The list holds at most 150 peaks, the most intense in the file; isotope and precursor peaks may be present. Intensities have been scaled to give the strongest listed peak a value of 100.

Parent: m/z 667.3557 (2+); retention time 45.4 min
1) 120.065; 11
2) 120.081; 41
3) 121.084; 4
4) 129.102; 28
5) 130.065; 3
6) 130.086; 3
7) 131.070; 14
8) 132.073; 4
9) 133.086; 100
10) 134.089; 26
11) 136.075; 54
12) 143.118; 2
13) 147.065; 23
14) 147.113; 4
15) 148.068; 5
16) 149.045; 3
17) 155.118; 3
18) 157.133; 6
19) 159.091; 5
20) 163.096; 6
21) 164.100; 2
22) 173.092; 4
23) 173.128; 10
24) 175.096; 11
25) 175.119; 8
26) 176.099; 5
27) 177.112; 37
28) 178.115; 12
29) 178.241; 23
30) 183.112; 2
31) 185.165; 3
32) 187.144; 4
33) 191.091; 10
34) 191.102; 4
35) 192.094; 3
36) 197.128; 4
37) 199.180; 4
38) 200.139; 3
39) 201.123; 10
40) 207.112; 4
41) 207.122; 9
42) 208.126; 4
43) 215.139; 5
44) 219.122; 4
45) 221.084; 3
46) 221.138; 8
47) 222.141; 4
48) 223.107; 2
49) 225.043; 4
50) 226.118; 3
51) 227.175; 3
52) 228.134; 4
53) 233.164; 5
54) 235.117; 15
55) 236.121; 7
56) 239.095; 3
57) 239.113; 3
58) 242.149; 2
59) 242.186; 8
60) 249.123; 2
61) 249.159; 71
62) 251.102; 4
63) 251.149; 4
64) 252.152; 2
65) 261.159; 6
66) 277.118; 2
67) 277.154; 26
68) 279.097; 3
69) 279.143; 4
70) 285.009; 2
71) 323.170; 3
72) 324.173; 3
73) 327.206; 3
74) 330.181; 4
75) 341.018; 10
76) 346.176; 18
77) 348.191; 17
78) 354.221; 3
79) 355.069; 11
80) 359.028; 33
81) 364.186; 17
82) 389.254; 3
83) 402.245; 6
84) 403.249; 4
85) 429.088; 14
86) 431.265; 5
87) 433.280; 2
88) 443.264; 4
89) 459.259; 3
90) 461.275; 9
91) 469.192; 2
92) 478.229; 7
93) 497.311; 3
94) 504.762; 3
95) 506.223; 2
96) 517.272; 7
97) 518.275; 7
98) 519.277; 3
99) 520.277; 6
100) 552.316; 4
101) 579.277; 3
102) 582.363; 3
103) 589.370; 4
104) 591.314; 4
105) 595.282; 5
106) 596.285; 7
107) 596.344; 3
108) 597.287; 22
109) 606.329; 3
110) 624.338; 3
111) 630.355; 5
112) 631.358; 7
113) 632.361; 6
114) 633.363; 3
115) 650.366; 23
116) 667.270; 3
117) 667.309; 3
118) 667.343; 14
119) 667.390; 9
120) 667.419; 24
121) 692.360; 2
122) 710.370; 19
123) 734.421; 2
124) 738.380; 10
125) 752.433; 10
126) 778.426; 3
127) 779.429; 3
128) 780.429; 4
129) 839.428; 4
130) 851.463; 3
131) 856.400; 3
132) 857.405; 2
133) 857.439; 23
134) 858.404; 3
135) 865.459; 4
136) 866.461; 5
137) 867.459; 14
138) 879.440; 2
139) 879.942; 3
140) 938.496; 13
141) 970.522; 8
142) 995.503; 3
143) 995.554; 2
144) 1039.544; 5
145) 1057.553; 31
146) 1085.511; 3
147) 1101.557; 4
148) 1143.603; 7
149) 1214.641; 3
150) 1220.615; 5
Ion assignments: 120.065: y1 | 120.081: imm. F | 121.084: imm. F+i | 136.075: imm. Y | 173.092: y2-H2O | 191.102: y2 | 249.159: a2 | 277.154: b2 | 330.181: internal-SLF-H2O | 346.176: b3-H2O | 348.191: internal-SLF | 364.186: b3 | 389.254: internal-FLK | 459.259: b4-H2O | 461.275: internal-SLFL | 469.192: y4 | 478.229: internal-KYDA | 520.277: y9-H2O²⁺ | 552.316: internal-FLKY | 579.277: y5-H2O | 596.344: a5 | 597.287: y5 | 606.329: b5-H2O | 624.338: b5 | 692.360: y6-H2O | 710.370: y6 | 839.428: y7-H2O | 857.439: y7 | 970.522: y8 | 1039.544: y9-H2O | 1057.553: y9 | 1143.603: b9 | 1214.641: b10 | 1220.615: y10
Best candidate: LYSLFLKYDAT
ID confidence: 0.99
Other contenders: none
Monoisotopic mass: 1332.6966 Da
Share of listed intensity explained: 34%
Backbone bonds with an ion: 9 of 10
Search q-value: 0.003
Protein match: Succinate--CoA ligase [ADP-forming] subunit beta, mitochondrial (SUCLA2, Q9P2R7)
Location: 243-253
Termini: one end was not made by the enzyme
Residues the ladder does not order: Y8-D9

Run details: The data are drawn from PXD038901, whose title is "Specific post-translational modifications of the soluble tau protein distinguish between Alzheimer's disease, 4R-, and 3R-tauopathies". organism=Homo sapiens. Conditions of this sample: material: post mortem brain cortex. Digested with trypsin. Peptides were fragmented with HCD and the spectra were recorded on Orbitrap Fusion Lumos.